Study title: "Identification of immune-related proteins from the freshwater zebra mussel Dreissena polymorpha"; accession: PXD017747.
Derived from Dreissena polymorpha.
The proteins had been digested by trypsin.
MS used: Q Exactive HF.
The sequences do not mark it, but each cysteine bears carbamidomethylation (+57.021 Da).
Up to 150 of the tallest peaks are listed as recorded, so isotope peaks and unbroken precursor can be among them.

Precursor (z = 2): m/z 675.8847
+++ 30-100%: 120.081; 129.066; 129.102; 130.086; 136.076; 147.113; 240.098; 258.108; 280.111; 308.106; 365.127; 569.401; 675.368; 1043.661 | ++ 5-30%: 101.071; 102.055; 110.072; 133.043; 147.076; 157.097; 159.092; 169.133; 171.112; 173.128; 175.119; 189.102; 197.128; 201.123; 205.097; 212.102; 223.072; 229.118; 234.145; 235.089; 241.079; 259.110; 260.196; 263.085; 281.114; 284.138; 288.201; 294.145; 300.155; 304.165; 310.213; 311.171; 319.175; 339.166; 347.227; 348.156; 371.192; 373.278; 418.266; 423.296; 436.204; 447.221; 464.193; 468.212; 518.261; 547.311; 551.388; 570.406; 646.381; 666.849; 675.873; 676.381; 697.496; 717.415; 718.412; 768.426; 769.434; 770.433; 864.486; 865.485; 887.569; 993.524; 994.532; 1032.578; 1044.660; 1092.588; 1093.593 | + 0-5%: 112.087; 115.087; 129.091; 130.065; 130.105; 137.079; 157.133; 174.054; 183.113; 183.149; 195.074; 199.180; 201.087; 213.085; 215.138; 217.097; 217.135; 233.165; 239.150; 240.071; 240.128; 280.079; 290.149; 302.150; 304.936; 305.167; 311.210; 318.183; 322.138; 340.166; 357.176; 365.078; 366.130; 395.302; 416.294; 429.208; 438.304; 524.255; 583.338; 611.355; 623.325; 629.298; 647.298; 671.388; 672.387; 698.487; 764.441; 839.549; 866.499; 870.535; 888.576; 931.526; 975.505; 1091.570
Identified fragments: 147.11 = y1 +K, 260.20 = y2 +L, 373.28 = y3 +L, 569.40 = y5 +PV, 697.50 = y6 +K, 887.57 = y7 +W[Trp->Kynurenin], 1043.66 = y9 +GV, 308.11 = b2 +CF, 365.13 = b3 +G, 464.19 = b4 +V, 1091.57 = b9, 129.10 = y1-H2O, 130.09 = y1-NH3, 870.54 = y7-NH3, 133.04 = a1, 280.11 = a2, 304.17 = internal FGV, 310.21 = internal PVL, 423.30 = internal PVLL, 438.30 = internal KPVL, 120.08 = imm F, 159.09 = imm W, 130.11 = y1-H2O M+1, 281.11 = a2 M+1, 305.17 = internal FGV M+1, 366.13 = b3 M+1, 570.41 = y5 M+1, 888.58 = y7 M+1, 1044.66 = y9 M+1
Candidates, best first: {"CFGVW[Trp->Kynurenin]KPVLLK": 0.90}
Formula: C65H103N15O14S | Theoretical neutral mass: 1349.7530 Da | Cleavages seen: 8 of 10 | From protein: Platelet-derived growth factor (PDGF) family profile domain-containing protein (DPMN_116218, A0A9D4QTC7) | Taxon: Dreissena polymorpha | Measured neutral mass: 1349.755 Da